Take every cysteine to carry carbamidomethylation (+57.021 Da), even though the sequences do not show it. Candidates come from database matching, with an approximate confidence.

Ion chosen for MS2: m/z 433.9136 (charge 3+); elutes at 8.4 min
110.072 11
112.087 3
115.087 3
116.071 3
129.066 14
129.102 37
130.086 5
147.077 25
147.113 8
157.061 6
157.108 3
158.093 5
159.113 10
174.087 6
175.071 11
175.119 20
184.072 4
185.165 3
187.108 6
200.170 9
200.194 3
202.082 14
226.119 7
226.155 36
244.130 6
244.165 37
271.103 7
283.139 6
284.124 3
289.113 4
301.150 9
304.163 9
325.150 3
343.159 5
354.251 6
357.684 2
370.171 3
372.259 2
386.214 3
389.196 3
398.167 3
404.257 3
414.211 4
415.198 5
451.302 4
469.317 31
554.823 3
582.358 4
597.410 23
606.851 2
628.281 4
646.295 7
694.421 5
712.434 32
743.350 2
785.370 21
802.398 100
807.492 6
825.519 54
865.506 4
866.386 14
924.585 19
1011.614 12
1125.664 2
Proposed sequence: SSNSVIDKPKPK - firm
Molecular formula: C56H98N16O19; Mass error: -0.3 ppm; Share of listed intensity explained: 60%; Cleavages seen: 11 of 11; Source protein: RNA-binding protein with serine-rich domain 1 (551707, A0A7M7GTW2); Neutral mass: 1298.719 Da; Order taken from the database: none
Labelled peaks:
110.072 11 ?
112.087 3 ?
115.087 3 ?
116.071 3 ?
129.066 14 ?
129.102 37 y1-18
130.086 5 y1-17
147.077 25 a2
147.113 8 y1
157.061 6 b2-18
157.108 3 ?
158.093 5 ?
159.113 10 int SV-28
174.087 6 int SN-28
175.071 11 b2
175.119 20 ?
184.072 4 int SN-18
185.165 3 ?
187.108 6 int SV
200.170 9 ?
200.194 3 ?
202.082 14 int SN
226.119 7 ?
226.155 36 y2-18
244.130 6 int DK
244.165 37 y2
271.103 7 b3-18
283.139 6 int NSV-18
284.124 3 ?
289.113 4 b3
301.150 9 int NSV
304.163 9 ?
325.150 3 ?
343.159 5 ?
354.251 6 y3-18
357.684 2 ?
370.171 3 ?
372.259 2 y3
386.214 3 ?
389.196 3 ?
398.167 3 ?
404.257 3 y7-18^2
414.211 4 ?
415.198 5 ?
451.302 4 y4-18
469.317 31 y4
554.823 3 y10-17^2
582.358 4 ?
597.410 23 y5
606.851 2 y11^2
628.281 4 ?
646.295 7 ?
694.421 5 y6-18
712.434 32 y6
743.350 2 ?
785.370 21 ?
802.398 100 ?
807.492 6 ?
825.519 54 y7
865.506 4 ?
866.386 14 ?
924.585 19 y8
1011.614 12 y9
1125.664 2 y10

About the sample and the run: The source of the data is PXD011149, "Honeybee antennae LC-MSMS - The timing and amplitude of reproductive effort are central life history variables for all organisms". Organism: Apis mellifera. Digestion enzyme: trypsin. Mass spectrometer used: Q Exactive.